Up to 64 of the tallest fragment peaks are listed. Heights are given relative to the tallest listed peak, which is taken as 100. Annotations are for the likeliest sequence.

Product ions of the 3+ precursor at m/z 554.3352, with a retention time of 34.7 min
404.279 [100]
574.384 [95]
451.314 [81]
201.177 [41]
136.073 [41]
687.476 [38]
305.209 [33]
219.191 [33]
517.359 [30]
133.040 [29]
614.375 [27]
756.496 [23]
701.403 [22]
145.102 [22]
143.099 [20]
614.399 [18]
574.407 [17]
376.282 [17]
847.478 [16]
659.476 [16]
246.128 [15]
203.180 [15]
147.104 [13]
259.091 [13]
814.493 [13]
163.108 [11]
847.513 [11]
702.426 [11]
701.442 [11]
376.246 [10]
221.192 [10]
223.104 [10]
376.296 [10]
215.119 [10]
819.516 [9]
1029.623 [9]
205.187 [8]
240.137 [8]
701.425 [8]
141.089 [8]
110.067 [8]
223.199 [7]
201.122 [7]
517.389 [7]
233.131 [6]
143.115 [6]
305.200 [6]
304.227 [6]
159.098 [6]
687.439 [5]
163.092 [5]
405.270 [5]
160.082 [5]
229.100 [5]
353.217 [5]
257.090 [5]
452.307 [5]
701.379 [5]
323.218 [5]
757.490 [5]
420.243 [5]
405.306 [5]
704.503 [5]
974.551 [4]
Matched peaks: 451.314 (y(1)) | 614.375 (y(2)) | 701.403 (y(3)) | 814.493 (y(4)) | 404.279 (b(1)) | 517.359 (b(2)) | 574.384 (b(3)) | 687.476 (b(4)) | 847.513 (b(5)) | 1029.623 (b(7)-H2O) | 376.282 (a(1)) | 659.476 (a(4)) | 201.122 (internal-LS) | 136.073 (imm Y) | 305.209 (tag ion)
Suggested sequence: [iTRAQ8plex]-VLGLC[Carbamidomethyl]LSYK[iTRAQ8plex], secure
Modified residues: an iTRAQ 8-plex tag on the N-terminus, carbamidomethylation on C5 and an iTRAQ 8-plex tag on K9 | Molecular formula: C62[13C]14H129N17[15N]2O19S | Calculated mass: 1659.9843 Da | Error: -0.3 ppm | Explained intensity: 51% | Backbone bonds with an ion: 8 of 8 | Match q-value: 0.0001 | Observed mass: 1659.984 Da

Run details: This sample is of Arachis hypogaea origin. Conditions of this sample: run type: fraction series; material: shell; extract: high-pH reversed-phase peptide fraction; itraq channels: mixed treatment conditions. Proteolysis: trypsin. Instrument | TripleTOF 5600.